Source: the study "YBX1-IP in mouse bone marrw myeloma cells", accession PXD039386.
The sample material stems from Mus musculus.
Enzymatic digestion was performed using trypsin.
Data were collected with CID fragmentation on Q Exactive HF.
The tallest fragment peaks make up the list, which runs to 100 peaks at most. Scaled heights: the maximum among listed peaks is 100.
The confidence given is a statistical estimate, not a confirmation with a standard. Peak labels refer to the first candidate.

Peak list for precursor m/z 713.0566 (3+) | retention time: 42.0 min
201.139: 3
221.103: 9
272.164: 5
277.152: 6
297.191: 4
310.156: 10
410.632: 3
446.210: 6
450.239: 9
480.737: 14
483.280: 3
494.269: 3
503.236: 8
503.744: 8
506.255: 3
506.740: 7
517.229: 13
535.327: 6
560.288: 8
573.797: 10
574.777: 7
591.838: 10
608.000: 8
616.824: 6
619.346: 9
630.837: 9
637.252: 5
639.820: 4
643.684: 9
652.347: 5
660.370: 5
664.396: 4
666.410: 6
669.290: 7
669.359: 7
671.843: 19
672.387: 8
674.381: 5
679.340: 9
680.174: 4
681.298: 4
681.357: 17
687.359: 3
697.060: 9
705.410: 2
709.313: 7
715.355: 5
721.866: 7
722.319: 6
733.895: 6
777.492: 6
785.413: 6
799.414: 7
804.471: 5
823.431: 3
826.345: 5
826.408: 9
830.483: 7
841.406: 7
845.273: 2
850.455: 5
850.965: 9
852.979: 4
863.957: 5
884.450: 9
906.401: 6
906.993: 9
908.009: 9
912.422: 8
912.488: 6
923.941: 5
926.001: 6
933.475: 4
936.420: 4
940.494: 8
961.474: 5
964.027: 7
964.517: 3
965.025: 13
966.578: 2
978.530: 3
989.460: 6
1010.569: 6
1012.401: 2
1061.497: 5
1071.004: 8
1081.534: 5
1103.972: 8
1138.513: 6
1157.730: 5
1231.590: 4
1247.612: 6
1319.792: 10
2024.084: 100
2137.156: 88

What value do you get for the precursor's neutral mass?
With 1.00728 as the proton mass, (m/z − 1.00728) × 3 = 2136.148 Da.

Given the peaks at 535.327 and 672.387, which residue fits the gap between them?
The residue matching the gap of 137.060 is histidine (H), residue mass 137.059.

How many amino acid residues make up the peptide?
A total of 17 residues.

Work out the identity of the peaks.
m/z 664.40: y5+
m/z 777.49: y6+
m/z 669.36: y10++
m/z 850.46: y13++
m/z 906.99: y14++
m/z 964.03: y15++
m/z 2024.08: y16+
m/z 535.33: b5+
m/z 672.39: b6+
m/z 480.74: b8++
m/z 660.37: y10-H2O++
m/z 671.84: b11-H2O++
m/z 297.19: a3+
m/z 2137.16: prec+
m/z 687.36: int PNIPHQ

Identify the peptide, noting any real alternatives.
LPNIPHQC[Carbamidomethyl]WLTLQYLLK [firm]

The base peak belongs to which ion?
m/z 2024.084 represents y16+, namely the last 16 residues (PNIPHQCWLTLQYLLK), charge 1+.

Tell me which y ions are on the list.
y5, y6, y10, y13, y14, y15 and y16.

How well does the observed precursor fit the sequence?
The m/z calculates to 713.0591, so the error is -3.5 ppm.